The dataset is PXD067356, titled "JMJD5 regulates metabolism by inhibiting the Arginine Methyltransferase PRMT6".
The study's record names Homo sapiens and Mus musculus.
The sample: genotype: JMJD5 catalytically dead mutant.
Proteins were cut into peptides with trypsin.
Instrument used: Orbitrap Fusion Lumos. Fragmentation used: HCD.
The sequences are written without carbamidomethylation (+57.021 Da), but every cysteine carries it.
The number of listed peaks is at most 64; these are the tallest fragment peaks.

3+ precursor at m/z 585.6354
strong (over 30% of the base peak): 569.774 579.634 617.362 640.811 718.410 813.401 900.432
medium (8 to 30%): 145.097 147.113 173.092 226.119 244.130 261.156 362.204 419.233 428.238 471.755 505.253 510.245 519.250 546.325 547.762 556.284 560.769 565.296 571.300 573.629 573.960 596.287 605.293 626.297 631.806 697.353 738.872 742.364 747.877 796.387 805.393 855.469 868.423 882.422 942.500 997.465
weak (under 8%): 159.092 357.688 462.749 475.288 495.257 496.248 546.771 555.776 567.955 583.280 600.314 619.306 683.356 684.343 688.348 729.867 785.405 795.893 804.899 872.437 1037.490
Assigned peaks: 579.634: prec-H2O(3+) | 640.811: b(11)(2+) | 900.432: b(7) | 718.410: y(7) | 569.774: b(9)(2+) | 617.362: y(6) | 813.401: b(6) | 605.293: b(10)(2+) | 738.872: b(13)-H2O(2+) | 556.284: b(4) | 519.250: b(8)(2+) | 697.353: b(12)(2+) | 596.287: b(10)-H2O(2+) | 428.238: y(8)(2+) | 261.156: y(2) | 147.113: y(1) | 742.364: b(5) | 882.422: b(7)-H2O | 631.806: b(11)-H2O(2+) | 546.325: y(5) | 362.204: y(3) | 510.245: b(8)-H2O(2+) | 471.755: y(9)(2+) | 560.769: b(9)-H2O(2+) | 942.500: y(9) | 244.130: y(2)-NH3 | 419.233: y(8)-H2O(2+) | 855.469: y(8) | 173.092: y(3)-NH3(2+) | 747.877: b(13)(2+) | 804.899: b(14)(2+) | 159.092: W immonium | 872.437: a(7) | 688.348: b(12)-H2O(2+) | 795.893: b(14)-H2O(2+) | 462.749: y(9)-H2O(2+) | 475.288: y(4) | 600.314: y(11)(2+) | 1037.490: b(8) | 785.405: a(6)
Potential peptides: {"[+43.0058]-LRNEWASHTAALTNK": "75%", "anything else": "25%"}
Precursor neutral mass: 1753.884 Da